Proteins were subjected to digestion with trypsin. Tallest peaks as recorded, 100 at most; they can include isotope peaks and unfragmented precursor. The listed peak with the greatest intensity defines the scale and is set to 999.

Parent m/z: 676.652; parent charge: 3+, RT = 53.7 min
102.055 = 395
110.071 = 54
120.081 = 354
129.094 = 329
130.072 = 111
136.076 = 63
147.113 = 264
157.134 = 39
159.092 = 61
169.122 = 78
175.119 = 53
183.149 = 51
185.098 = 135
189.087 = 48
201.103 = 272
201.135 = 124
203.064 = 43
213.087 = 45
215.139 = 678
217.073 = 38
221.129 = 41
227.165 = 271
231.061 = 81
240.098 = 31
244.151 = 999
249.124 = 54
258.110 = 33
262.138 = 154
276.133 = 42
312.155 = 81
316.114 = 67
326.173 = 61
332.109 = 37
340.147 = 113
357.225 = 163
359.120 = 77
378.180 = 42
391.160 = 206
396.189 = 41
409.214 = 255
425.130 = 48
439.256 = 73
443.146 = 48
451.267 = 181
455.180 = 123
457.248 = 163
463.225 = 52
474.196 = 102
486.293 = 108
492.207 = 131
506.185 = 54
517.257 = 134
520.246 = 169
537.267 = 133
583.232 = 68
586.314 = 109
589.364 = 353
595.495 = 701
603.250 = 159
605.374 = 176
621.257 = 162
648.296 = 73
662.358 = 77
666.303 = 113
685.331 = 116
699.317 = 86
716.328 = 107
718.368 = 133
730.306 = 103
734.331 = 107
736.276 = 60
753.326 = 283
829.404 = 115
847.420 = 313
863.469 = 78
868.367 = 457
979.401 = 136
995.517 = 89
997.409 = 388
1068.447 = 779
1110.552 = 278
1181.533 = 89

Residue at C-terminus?
Lysine, written K.

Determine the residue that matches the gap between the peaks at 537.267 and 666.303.
Spacing 129.036 -> glutamate (E), residue mass 129.043.

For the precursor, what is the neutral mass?
(m/z − 1.00728) × 3 = 2026.934 Da.

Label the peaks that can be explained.
147.113 -> y1, 262.138 -> y2, 537.267 -> y4, 666.303 -> y5, 868.367 -> y7, 997.409 -> y8, 1068.447 -> y9, 1181.533 -> y10, 718.368 -> b6, 847.420 -> b7, 520.246 -> y4-NH3, 648.296 -> y5-H2O, 979.401 -> y8-H2O, 439.256 -> b4-H2O, 829.404 -> b7-H2O, 316.114 -> int AED, 332.109 -> int EDS, 391.160 -> int FNE, 492.207 -> int ETFN, 102.055 -> immonium E, 120.081 -> immonium F

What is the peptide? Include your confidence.
LIETFNEIAEDSEQFDK, probability 0.99